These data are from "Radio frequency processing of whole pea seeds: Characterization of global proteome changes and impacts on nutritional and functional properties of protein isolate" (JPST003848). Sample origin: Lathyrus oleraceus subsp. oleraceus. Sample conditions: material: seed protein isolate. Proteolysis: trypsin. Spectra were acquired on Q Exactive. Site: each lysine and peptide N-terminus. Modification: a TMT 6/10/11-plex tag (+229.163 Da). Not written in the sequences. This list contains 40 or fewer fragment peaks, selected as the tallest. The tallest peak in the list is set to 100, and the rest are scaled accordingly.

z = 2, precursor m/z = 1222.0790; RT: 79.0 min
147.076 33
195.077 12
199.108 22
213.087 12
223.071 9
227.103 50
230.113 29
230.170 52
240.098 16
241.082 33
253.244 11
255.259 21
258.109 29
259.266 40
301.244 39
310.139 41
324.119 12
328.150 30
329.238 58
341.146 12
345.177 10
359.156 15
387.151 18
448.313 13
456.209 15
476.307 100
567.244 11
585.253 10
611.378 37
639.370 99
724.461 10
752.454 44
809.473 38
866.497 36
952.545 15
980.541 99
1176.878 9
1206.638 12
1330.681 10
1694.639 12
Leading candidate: VFYLGGNPETEFPETQEEQ
Posterior probability: 99%
Not ruled out: n/a
Chemical formula: C107[13C]4H160N23[15N]O38; Precursor error: +0.2 ppm; Specificity: one end was not made by the enzyme; Order not fixed by the main ion series: P8-E9, T10-E18
Ion assignments: 147.076 -> y1, 199.108 -> int. PE-CO, 227.103 -> int. PE, 230.113 -> int. TQ, 230.170 -> whole tag, 258.109 -> y2-H2O, 301.244 -> a1, 310.139 -> int. PET-H2O, 328.150 -> int. PET, 329.238 -> b1, 341.146 -> int. NPE, 359.156 -> int. ETQ, 387.151 -> y3-H2O, 448.313 -> a2, 456.209 -> int. PETQ, 476.307 -> b2, 585.253 -> int. PETQE, 611.378 -> a3, 639.370 -> b3, 724.461 -> a4, 752.454 -> b4, 809.473 -> b5, 866.497 -> b6, 952.545 -> a7, 980.541 -> b7, 1206.638 -> b9